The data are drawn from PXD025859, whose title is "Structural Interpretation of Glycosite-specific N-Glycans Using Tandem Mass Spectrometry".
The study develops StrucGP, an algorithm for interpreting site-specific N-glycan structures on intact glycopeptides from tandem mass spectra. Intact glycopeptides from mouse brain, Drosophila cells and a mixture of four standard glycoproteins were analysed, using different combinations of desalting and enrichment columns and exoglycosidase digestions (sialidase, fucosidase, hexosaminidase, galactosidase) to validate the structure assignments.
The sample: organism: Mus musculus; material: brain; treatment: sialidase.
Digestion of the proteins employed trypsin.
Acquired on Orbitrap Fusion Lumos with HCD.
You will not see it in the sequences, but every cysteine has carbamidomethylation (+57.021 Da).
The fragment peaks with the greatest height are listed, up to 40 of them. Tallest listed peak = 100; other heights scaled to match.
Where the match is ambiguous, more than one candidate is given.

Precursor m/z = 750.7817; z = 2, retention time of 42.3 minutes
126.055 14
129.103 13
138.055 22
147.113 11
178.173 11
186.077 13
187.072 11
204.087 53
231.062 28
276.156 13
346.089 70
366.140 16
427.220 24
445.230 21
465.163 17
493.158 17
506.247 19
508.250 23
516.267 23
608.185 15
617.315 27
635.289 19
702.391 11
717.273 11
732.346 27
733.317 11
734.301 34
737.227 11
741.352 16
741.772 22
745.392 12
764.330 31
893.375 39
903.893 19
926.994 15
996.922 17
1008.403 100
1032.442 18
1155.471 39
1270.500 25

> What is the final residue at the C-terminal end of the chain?
Lysine (K).

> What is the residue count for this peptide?
It has 12 residues.

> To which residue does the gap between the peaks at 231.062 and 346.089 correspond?
The spacing comes out at 115.027. That corresponds to aspartate (D), residue mass 115.027.

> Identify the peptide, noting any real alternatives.
DDDFDEEETEEK (prob. 0.99)

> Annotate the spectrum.
129.103	y1-H2O
147.113	y1
231.062	b2
276.156	y2
346.089	b3
465.163	a4
493.158	b4
506.247	y4
608.185	b5
635.289	y5
737.227	b6
741.772	precursor-H2O++
764.330	y6
893.375	y7
1008.403	y8
1155.471	y9
1270.500	y10

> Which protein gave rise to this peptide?
Nucleophosmin (Npm1, Q61937, Mus musculus), residues 177 to 188.

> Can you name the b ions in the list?
b2, b3, b4, b5 and b6.

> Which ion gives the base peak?
Ion y8 is the peak at m/z 1008.403: the last 8 residues (DEEETEEK), charge 1+.

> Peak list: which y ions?
y1, y2, y4, y5, y6, y7, y8, y9 and y10.